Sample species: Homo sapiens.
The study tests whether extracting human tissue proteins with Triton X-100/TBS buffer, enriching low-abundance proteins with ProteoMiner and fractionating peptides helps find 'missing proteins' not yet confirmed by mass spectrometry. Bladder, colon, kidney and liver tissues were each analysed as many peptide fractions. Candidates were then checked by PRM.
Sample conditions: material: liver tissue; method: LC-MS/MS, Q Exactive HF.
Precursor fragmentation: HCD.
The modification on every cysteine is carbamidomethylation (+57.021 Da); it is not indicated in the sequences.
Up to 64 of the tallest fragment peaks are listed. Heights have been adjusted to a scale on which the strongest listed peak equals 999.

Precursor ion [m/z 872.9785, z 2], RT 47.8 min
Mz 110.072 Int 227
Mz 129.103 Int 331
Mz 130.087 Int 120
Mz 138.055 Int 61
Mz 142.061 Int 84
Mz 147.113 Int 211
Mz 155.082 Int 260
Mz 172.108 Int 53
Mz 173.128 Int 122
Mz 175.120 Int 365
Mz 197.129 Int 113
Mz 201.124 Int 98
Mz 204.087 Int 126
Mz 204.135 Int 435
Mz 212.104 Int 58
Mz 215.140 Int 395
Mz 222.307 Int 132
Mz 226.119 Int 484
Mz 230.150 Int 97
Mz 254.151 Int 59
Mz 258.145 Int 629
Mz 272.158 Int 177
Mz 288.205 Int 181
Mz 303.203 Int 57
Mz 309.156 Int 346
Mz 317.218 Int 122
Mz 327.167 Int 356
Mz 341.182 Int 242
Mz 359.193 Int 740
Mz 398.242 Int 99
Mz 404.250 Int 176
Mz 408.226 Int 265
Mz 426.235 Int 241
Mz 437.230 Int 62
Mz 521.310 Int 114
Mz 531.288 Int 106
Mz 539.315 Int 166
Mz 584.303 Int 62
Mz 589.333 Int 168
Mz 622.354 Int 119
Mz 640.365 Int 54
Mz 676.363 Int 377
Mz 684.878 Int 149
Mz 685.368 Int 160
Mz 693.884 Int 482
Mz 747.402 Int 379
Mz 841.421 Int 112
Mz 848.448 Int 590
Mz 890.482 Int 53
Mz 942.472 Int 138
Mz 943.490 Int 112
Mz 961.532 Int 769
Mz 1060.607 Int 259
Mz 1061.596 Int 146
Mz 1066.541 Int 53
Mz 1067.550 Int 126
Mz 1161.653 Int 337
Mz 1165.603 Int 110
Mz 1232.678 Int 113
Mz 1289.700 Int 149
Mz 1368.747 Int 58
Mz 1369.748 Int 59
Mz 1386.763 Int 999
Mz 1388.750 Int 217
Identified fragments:
| m/z | ion |
|---|---|
| 129.10 | y1-H2O+ |
| 130.09 | y1-NH3+ |
| 147.11 | y1+ |
| 155.08 | PG internal |
| 173.13 | TV-CO internal |
| 197.13 | IT-H2O internal |
| 201.12 | TV internal |
| 204.14 | y2+ |
| 215.14 | IT internal |
| 226.12 | PGA internal |
| 230.15 | a3+ |
| 258.15 | b3+ |
| 303.20 | y3+ |
| 327.17 | TPGA internal |
| 341.18 | b4-H2O+ |
| 359.19 | b4+ |
| 404.25 | y4+ |
| 426.24 | PGATV internal |
| 584.30 | b7+ |
| 589.33 | y6+ |
| 676.36 | y7+ |
| 684.88 | y15-H2O++ |
| 685.37 | y15-NH3++ |
| 693.88 | y15++ |
| 747.40 | y8+ |
| 848.45 | y9+ |
| 961.53 | y10+ |
| 1060.61 | y11+ |
| 1161.65 | y12+ |
| 1232.68 | y13+ |
| 1289.70 | y14+ |
| 1368.75 | y15-H2O+ |
| 1369.75 | y15-NH3+ |
| 1386.76 | y15+ |
First choice: SGITPGATVLTASGQTVGK
Estimated confidence: very high, 99%
Formula: C74H129N21O27
Bond coverage: 15 of 18
Neutral mass: 1743.942 Da
Order taken from the database: S1-I3, G14-Q15